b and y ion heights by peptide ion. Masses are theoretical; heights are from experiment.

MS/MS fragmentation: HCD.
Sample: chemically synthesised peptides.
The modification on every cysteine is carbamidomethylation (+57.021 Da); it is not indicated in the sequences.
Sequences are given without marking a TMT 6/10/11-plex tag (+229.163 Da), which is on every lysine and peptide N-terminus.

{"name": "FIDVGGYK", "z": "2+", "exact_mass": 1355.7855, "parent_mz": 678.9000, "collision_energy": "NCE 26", "mz": [376.276, 377.239, 490.323, 539.339, 596.361, 605.350, 653.382, 704.418, 752.450, 761.440, 818.461, 867.477, 980.561], "rel_int": [15, 38, 25, 5, 11, 100, 46, 27, 83, 7, 5, 32, 30], "annotation": ["y1", "b1", "b2", "y2", "y3", "b3", "y4", "b4", "y5", "b5", "b6", "y6", "y7"]}

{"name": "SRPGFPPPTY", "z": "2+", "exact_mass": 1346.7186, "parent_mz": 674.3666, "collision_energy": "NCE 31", "mz": [182.081, 283.129, 317.202, 380.182, 387.727, 436.253, 473.303, 477.234, 484.779, 533.306, 574.287, 583.830, 627.378, 721.356, 774.446, 871.499, 875.430, 968.552, 1031.531, 1166.652], "rel_int": [4, 3, 2, 12, 12, 82, 9, 61, 100, 28, 62, 33, 6, 1, 54, 16, 4, 3, 2, 3], "annotation": ["y1", "y2", "b1", "y3", "b5++", "b6++", "b2", "y4", "b7++", "b8++", "y5", "b9++", "b4", "y6", "b5", "b6", "y8", "b7", "y9", "b9"]}

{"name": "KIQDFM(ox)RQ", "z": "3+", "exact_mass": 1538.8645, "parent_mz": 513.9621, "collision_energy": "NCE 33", "mz": [147.076, 294.218, 303.178, 350.760, 414.789, 472.302, 545.837, 597.281, 619.354, 712.308, 840.367, 953.451], "rel_int": [9, 13, 2, 12, 10, 100, 20, 11, 9, 3, 2, 1], "annotation": ["y1", "b1++", "y2", "b2++", "b3++", "b4++", "b5++", "y4", "b6++", "y5", "y6", "y7"]}

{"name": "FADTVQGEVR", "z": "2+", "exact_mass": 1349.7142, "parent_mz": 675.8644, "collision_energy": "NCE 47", "mz": [175.119, 274.187, 377.239, 403.230, 448.276, 460.251, 563.303, 588.310, 664.350, 687.378, 763.419, 788.426, 891.477, 903.453, 948.499, 974.490, 1077.541], "rel_int": [96, 71, 35, 3, 20, 9, 100, 6, 54, 5, 13, 23, 4, 3, 3, 3, 1], "annotation": ["y1", "y2", "b1", "y3", "b2", "y4", "b3", "y5", "b4", "y6", "b5", "y7", "b6", "y8", "b7", "y9", "b8"]}

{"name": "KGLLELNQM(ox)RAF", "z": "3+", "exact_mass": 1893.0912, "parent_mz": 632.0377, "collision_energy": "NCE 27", "mz": [166.086, 237.123, 294.218, 322.728, 379.270, 393.224, 435.812, 448.226, 500.334, 540.260, 556.876, 613.897, 668.318, 677.927, 751.444, 782.361, 895.445, 1024.488, 1137.572], "rel_int": [12, 10, 17, 12, 65, 10, 55, 3, 100, 4, 58, 54, 5, 43, 8, 15, 14, 10, 8], "annotation": ["y1", "y2", "b1++", "b2++", "b3++", "y3", "b4++", "y7++", "b5++", "y4", "b6++", "b7++", "y5", "b8++", "b9++", "y6", "y7", "y8", "y9"]}

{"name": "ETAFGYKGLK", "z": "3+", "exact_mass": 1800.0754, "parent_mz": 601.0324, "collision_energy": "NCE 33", "mz": [359.213, 376.276, 452.323, 460.260, 489.360, 531.298, 533.855, 546.381, 562.366, 628.358, 635.900, 656.869, 671.418, 678.366, 713.411, 721.942, 735.387, 898.451, 1123.724], "rel_int": [74, 48, 32, 20, 9, 36, 19, 64, 62, 63, 56, 18, 38, 18, 28, 100, 12, 8, 5], "annotation": ["b1", "y1", "y4++", "b2", "y2", "b3", "y5++", "y3", "y6++", "b7++", "y7++", "b8++", "y8++", "b4", "b9++", "y9++", "b5", "b6", "y6"]}

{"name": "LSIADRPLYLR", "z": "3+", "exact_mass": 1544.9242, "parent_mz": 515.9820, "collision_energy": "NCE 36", "mz": [175.119, 288.203, 331.205, 343.254, 409.256, 430.286, 443.271, 451.266, 466.769, 543.370, 548.340, 558.830, 564.350, 602.346, 614.407, 629.871, 661.403, 686.414, 729.434, 817.504], "rel_int": [52, 5, 13, 14, 78, 32, 45, 17, 1, 32, 30, 4, 15, 20, 21, 51, 100, 28, 43, 3], "annotation": ["y1", "y2", "y5++", "b1", "y6++", "b2", "b6++", "y3", "y7++", "b3", "b8++", "y9++", "y4", "y10++", "b4", "b9++", "y5", "b10++", "b5", "y6"]}